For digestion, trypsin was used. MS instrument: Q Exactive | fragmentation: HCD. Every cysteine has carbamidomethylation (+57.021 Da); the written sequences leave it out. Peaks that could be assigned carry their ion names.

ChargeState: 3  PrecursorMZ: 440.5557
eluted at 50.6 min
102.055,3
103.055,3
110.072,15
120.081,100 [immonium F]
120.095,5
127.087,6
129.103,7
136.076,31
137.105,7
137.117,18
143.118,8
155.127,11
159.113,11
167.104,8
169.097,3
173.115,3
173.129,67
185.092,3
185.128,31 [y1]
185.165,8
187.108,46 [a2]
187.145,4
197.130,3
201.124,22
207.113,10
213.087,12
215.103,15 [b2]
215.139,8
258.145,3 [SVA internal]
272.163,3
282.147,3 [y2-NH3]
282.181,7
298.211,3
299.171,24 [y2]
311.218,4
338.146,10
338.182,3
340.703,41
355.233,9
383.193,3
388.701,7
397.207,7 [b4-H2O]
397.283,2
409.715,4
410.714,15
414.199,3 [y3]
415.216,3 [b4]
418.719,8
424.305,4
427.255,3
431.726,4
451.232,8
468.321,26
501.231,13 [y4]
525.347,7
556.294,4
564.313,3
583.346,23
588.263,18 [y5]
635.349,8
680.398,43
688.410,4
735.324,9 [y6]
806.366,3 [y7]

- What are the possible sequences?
  DVLSVAFSSDNR(+10.01) (confidence 99%)